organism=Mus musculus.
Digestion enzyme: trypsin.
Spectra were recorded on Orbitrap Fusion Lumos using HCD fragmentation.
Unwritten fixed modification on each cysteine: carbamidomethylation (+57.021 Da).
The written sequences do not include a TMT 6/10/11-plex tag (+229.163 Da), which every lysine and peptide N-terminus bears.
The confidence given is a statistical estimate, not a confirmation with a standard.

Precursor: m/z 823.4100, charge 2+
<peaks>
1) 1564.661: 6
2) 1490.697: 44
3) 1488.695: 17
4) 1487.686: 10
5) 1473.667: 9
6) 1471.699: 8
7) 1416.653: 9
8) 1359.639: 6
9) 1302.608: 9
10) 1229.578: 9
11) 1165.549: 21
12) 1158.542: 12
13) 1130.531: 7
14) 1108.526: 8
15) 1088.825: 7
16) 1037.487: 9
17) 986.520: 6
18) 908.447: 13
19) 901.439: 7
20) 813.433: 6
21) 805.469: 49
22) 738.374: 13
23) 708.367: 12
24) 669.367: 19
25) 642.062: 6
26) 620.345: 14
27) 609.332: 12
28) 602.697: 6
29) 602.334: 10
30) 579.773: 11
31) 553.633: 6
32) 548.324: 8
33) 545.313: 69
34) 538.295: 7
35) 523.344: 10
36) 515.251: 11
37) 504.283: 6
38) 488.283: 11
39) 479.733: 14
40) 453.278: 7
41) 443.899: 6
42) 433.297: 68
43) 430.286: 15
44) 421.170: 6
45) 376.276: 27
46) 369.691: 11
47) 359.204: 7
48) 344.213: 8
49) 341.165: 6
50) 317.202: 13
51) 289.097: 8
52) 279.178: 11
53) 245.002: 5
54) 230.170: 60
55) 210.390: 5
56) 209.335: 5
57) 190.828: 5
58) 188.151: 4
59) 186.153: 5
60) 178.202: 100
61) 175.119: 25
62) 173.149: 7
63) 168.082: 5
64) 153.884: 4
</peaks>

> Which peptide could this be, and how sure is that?
GGHGAEYGAEALER
P(correct): 0.99

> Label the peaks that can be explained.
230.170 (whole tag), 175.119 (y1), 1165.549 (y11), 479.733 (b8++), 738.374 (b6), 908.447 (y8), 1158.542 (b10), 609.332 (b5), 488.283 (y4), 579.773 (b10++), 515.251 (b9++), 1229.578 (b11), 1302.608 (y12), 1037.487 (y9), 1471.699 (b13), 344.213 (b2), 1108.526 (y10), 901.439 (b7), 538.295 (b4), 453.278 (a3), 1359.639 (y13), 421.170 (int(GAEY))